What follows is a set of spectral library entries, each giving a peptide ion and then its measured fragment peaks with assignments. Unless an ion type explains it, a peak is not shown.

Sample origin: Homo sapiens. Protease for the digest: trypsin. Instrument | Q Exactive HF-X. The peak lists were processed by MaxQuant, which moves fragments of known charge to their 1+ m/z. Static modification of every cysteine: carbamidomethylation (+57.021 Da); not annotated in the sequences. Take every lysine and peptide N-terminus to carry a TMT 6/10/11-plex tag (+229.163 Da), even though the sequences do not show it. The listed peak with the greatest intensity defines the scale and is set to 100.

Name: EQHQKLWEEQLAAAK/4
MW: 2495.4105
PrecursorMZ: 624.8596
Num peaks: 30
101.071 16 Q immonium
102.055 7 E immonium
110.071 31 H immonium
115.087 6 int AA-CO
143.081 5 int AA
159.092 8 W immonium
185.128 4 int LA
230.170 78 cleaved tag
359.212 7 b1
376.275 65 y1
447.312 61 y2
487.271 13 b2
518.350 73 y3
589.387 63 y4
596.335 11 a3
702.470 13 y5
752.389 17 b4
1081.649 10 a5
1109.646 74 b5
1194.735 24 a6
1222.731 72 b6
1380.813 35 a7
1408.806 35 b7
1509.857 10 a8
1537.852 89 b8
1638.901 16 a9
1666.895 100 b9
1766.958 15 a10
1776.932 12 b10-H2O
1794.954 79 b10
P(correct): 99%

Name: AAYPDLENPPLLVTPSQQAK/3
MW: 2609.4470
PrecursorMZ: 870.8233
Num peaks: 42
102.055 5 E immonium
136.076 6 Y immonium
183.149 5 int PL-CO
195.113 7 int PP
211.144 7 int PL
213.087 6 int PD
226.083 4 int EN-H2O
230.170 45 cleaved tag
244.093 4 int EN
301.207 9 b1
308.197 32 int PPL
324.229 8 int PLL
372.245 26 b2
376.276 31 y1
421.282 26 int PPLL
447.313 21 y2
455.214 4 int PDLE
507.313 11 a3
520.349 12 int PPLLV
535.308 63 b3
569.256 6 int PDLEN
575.373 17 y3
621.399 5 int PPLLVT
703.433 8 y4
747.389 63 b5
790.462 9 y5
860.473 35 b6
887.516 100 y6
961.522 4 a7
988.565 37 y7
989.516 9 b7
1075.561 9 a8
1085.546 6 b8-H2O
1086.537 8 b8-NH3
1087.631 20 y8
1103.559 83 b8
1183.584 7 b9-NH3
1200.611 8 b9
1200.713 9 y9
1280.639 5 b10-NH3
1410.852 8 y11
1507.906 22 y12
P(correct): 99%

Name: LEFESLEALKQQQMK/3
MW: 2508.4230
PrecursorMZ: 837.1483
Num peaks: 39
101.071 3 Q immonium
102.055 2 E immonium
120.081 3 F immonium
230.170 51 cleaved tag
315.259 7 a1
343.254 11 b1
376.275 14 y1
444.302 3 a2
472.296 14 b2
507.316 7 y2
591.371 2 a3
619.366 4 b3
635.375 6 y3
720.414 2 a4
746.405 2 y4-NH3
748.408 9 b4
763.435 6 y4
835.440 6 b5
891.492 7 y5
948.526 4 b6
1077.567 9 b7
1148.605 6 b8
1248.751 8 y6
1261.688 5 b9
1361.834 5 y7
1432.872 8 y8
1561.912 4 y9
1590.955 2 a10
1618.948 7 b10
1674.995 2 y10
1747.003 4 b11
1762.033 7 y11
1875.064 4 b12
1891.082 4 y12
2003.122 5 b13
2038.146 5 y13
2134.163 2 b14
2167.184 6 y14
2509.430 100 prec
P(correct): 99%

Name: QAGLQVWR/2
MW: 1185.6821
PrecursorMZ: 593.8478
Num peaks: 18
101.071 7 Q immonium
158.092 7 y1-NH3
159.092 32 W immonium
175.119 32 y1
230.171 100 cleaved tag
330.234 7 a1
344.172 9 y2-NH3
358.229 12 b1
361.198 4 y2
429.266 5 b2
486.288 14 b3
599.372 17 b4
699.437 3 a5
727.431 25 b5
758.430 5 y6
826.500 8 b6
829.470 10 y7
1186.692 88 prec
P(correct): 99%

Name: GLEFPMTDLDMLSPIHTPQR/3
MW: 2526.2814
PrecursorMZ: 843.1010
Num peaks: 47
104.053 9 M immonium
110.071 14 H immonium
120.081 9 F immonium
175.119 10 y1
201.106 4 int PM-CO
201.123 5 int LS
217.082 6 int TD
229.101 5 int PM
229.118 5 int DL
230.170 15 cleaved tag
239.114 4 int HT
287.191 3 b1
312.137 6 int PMT-H2O
330.148 4 int PMT
344.145 4 int DLD
348.203 3 int PIH
372.281 3 a2
383.204 7 y3-NH3
400.230 23 y3
400.275 6 b2
445.175 10 int PMTD
445.193 5 int TDLD
501.278 15 y4
501.322 5 a3
529.319 47 b3
620.327 9 y5-H2O
638.337 25 y5
648.393 13 a4
673.286 11 int PMTDLD
676.388 100 b4
751.421 5 y6
773.440 20 b5
848.474 49 y7
876.486 4 a6
904.481 25 b6
917.497 3 y8-H2O
935.506 43 y8
987.518 3 b7-H2O
1005.527 9 b7
1048.590 18 y9
1102.545 3 b8-H2O
1120.556 28 b8
1179.630 11 y10
1294.656 13 y11
1330.656 3 b10-H2O
1348.666 22 b10
1479.707 3 b11
P(correct): 99%

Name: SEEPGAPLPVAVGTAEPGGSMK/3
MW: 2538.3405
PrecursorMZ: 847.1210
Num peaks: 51
143.118 2 int VA-CO
155.081 2 int PG
169.133 15 int PV-CO
171.113 2 int VA
173.092 2 int TA
183.149 7 int PL-CO
197.128 16 int PV
201.087 3 int AE
211.144 6 int PL
212.103 6 int PGG
230.170 19 cleaved tag
268.166 30 int PVA
299.135 2 int PGGS
317.202 2 b1
341.145 2 int EPGG
359.156 1 int GTAE
367.234 4 int PVAV
376.275 17 y1
407.265 5 int PLPV
424.255 1 int PVAVG
436.255 2 int PGAPL
446.244 5 b2
478.302 3 int PLPVA
507.316 8 y2
547.291 4 a3
575.287 23 b3
594.348 6 y3
651.369 8 y4
708.391 14 y5
729.361 16 b5
772.404 10 a6
782.388 8 b6-H2O
787.433 3 y6-H2O
800.398 70 b6
805.443 100 y6
897.451 21 b7
916.476 6 y7-H2O
934.486 11 y7
982.540 9 a8
992.524 2 b8-H2O
1005.523 6 y8
1010.535 77 b8
1106.574 3 y9
1107.588 8 b9
1145.580 3 y10-H2O
1163.592 9 y10
1178.660 1 a10
1206.657 9 b10
1262.660 2 y11
1277.692 8 b11
1376.761 2 b12
P(correct): 99%